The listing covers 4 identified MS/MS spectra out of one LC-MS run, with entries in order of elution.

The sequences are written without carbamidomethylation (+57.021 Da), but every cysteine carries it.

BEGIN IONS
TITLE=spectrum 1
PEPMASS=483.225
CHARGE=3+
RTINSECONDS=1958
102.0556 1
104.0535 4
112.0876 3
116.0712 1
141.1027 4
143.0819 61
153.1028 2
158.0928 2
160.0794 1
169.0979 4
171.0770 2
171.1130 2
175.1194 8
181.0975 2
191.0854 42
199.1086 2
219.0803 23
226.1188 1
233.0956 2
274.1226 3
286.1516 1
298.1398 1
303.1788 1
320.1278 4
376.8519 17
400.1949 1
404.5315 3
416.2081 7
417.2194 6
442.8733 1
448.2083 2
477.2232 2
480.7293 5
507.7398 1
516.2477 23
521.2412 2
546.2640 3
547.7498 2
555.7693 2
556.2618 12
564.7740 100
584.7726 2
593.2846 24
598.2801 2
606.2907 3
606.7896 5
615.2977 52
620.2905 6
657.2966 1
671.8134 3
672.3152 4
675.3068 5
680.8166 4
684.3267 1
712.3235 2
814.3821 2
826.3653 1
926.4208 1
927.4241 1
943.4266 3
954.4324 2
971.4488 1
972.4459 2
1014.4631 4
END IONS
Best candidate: SMTPAEREENQR (99%)
Modifications: none
Formula: C56H94N20O23S
Calculated mass: 1446.6521 Da
Bond coverage: 11 of 11
Protein: Nucleosome-remodeling factor subunit BPTF (BPTF, Q12830)
Protein positions: 2682-2693
Measured neutral mass: 1446.653 Da
Marked peaks:
immonium E: 102.0556
immonium M: 104.0535
immonium R-NH3: 112.0876
internal-PA-CO: 141.1027
y1-NH3: 158.0928
internal-PA: 169.0979
internal-TP-CO: 171.1130
y1: 175.1194
internal-TP-H2O: 181.0975
a2: 191.0854
internal-TP: 199.1086
b2: 219.0803
internal-MT: 233.0956
y2-NH3: 286.1516
internal-PAE: 298.1398
y2: 303.1788
b3: 320.1278
y9+++: 376.8519
y3-NH3: 400.1949
y6++: 416.2081
y3: 417.2194
prec-H2O+++: 477.2232
y7++: 480.7293
y8-NH3++: 507.7398
y8++: 516.2477
y4: 546.2640
y9-H2O++: 555.7693
y9-NH3++: 556.2618
y9++: 564.7740
y10-H2O++: 606.2907
y10-NH3++: 606.7896
y10++: 615.2977
y5-H2O: 657.2966
y11-H2O++: 671.8134
y11-H2O++ 13C: 672.3152
y5: 675.3068
y11++: 680.8166
internal-PAEREE: 712.3235
y6-NH3: 814.3821
y7-NH3: 943.4266
y8-NH3: 1014.4631

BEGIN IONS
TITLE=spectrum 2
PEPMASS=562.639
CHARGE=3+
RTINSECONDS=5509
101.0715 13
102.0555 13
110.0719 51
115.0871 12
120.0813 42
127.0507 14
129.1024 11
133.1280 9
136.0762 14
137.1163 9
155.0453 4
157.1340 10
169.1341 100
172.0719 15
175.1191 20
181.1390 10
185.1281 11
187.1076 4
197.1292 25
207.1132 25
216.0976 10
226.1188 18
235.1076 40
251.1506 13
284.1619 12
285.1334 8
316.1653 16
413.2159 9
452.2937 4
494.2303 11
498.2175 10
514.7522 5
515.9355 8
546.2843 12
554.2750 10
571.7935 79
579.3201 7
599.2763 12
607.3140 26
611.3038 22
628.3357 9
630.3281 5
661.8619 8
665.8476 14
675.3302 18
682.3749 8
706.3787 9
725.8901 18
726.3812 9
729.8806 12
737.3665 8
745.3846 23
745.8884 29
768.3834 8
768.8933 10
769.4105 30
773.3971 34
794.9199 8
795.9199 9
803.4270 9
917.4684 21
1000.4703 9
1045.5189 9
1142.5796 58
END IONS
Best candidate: PVSFLPQNKEEIER (90%)
Modifications: none
Formula: C75H120N20O24
Calculated mass: 1684.8784 Da
Bond coverage: 11 of 13
Protein: Small subunit processome component 20 homolog (UTP20, O75691)
Protein positions: 1761-1774
Measured neutral mass: 1684.895 Da
Marked peaks:
immonium Q: 101.0715
immonium E: 102.0555
immonium F: 120.0813
a2: 169.1341
y1: 175.1191
internal-VS: 187.1076
b2: 197.1292
internal-SF-CO: 207.1132
internal-PQ: 226.1188
internal-SF: 235.1076
b3: 284.1619
b4-H2O: 413.2159
y8-NH3++: 514.7522
y4: 546.2843
y9++: 571.7935
y10++: 628.3357
y5: 675.3302
y12++: 745.3846
y12++ 13C: 745.8884
y13++: 794.9199
y6: 803.4270
y7: 917.4684
y8: 1045.5189
y9: 1142.5796

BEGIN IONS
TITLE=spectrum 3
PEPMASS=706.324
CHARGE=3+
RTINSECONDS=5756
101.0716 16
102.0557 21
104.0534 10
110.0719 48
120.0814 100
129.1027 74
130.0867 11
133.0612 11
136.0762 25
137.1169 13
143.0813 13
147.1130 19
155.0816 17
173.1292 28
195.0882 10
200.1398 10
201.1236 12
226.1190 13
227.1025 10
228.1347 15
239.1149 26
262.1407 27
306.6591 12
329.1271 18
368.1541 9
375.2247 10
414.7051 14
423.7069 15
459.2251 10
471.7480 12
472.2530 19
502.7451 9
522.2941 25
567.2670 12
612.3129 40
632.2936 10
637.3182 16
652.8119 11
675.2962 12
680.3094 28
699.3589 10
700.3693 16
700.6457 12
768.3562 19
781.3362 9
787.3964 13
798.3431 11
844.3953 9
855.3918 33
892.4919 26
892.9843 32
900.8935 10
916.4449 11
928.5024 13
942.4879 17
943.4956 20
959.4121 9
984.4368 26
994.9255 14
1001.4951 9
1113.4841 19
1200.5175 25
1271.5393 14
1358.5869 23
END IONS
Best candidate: KATSSHFSASEESMDFLDK (99%)
Modifications: none
Formula: C90H137N23O34S
Calculated mass: 2115.9419 Da
Bond coverage: 15 of 18
Protein: MYND-type zinc finger-containing chromatin reader ZMYND8 (ZMYND8, Q9ULU4)
Protein positions: 453-471
Measured neutral mass: 2115.950 Da
Marked peaks:
immonium E: 102.0557
immonium M: 104.0534
immonium H: 110.0719
immonium F: 120.0814
y1-H2O: 129.1027
y1-NH3: 130.0867
y1: 147.1130
b2: 200.1398
y2: 262.1407
b6++: 306.6591
y3: 375.2247
b8-H2O++: 414.7051
b8++: 423.7069
b9++: 459.2251
b10++: 502.7451
y4: 522.2941
b11++: 567.2670
b6: 612.3129
y5: 637.3182
b13++: 675.2962
prec-NH3+++: 700.6457
y6: 768.3562
b15++: 798.3431
y7: 855.3918
y17++: 959.4121
y8: 984.4368
y18++: 994.9255
y9: 1113.4841
y10: 1200.5175
y11: 1271.5393
y12: 1358.5869

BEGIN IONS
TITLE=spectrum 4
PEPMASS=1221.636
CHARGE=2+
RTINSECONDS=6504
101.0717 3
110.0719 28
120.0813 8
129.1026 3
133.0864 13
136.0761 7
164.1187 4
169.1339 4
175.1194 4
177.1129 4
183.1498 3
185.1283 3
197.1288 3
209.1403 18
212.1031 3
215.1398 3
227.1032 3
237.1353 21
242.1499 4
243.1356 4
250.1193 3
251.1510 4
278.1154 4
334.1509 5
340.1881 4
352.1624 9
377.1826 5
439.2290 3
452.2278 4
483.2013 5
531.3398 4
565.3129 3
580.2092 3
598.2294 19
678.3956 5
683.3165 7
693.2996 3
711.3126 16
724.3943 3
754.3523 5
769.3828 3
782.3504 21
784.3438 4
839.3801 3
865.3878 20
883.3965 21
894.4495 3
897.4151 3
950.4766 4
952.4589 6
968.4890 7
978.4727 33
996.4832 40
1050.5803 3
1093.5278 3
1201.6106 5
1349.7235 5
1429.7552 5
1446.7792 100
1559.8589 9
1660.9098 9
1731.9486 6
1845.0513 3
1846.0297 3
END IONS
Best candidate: HVDMDLATLPPTTAMAVLLYNR (99%)
Modifications: none
Formula: C108H176N28O32S2
Calculated mass: 2441.2447 Da
Bond coverage: 14 of 21
Protein: Integrator complex subunit 8 (INTS8, Q75QN2)
Protein positions: 127-148
Measured neutral mass: 2441.257 Da
Marked peaks:
immonium H: 110.0719
immonium Y: 136.0761
y1: 175.1194
internal-LA: 185.1283
internal-TL-H2O: 197.1288
a2: 209.1403
internal-TL: 215.1398
b2: 237.1353
internal-YN-CO: 250.1193
internal-YN: 278.1154
b3-H2O: 334.1509
b3: 352.1624
y3: 452.2278
b4: 483.2013
y4: 565.3129
b5: 598.2294
y5: 678.3956
a6: 683.3165
b6-H2O: 693.2996
b6: 711.3126
a7: 754.3523
b7: 782.3504
b8-H2O: 865.3878
b8: 883.3965
a9: 968.4890
b9-H2O: 978.4727
b9: 996.4832
y9: 1050.5803
b10: 1093.5278
y12: 1349.7235
y13-NH3: 1429.7552
y13: 1446.7792
y14: 1559.8589
y15: 1660.9098
y16: 1731.9486
y17: 1845.0513

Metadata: The sample was sourced from Homo sapiens. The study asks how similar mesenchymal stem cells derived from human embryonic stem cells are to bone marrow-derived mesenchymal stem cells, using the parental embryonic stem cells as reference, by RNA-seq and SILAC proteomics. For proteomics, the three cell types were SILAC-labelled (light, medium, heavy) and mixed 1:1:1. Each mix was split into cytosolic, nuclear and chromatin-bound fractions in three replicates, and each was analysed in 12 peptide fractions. Recorded for this sample: material: cultured cells; method: SILAC triplex (light, medium, heavy), Q Exactive HCD DDA; mixed cell types: embryonic stem cells, embryonic stem cell-derived MSC, bone marrow-derived MSC; extract: nuclear protein fraction; fraction: 3. The digestion used trypsin. Fragmentation by HCD.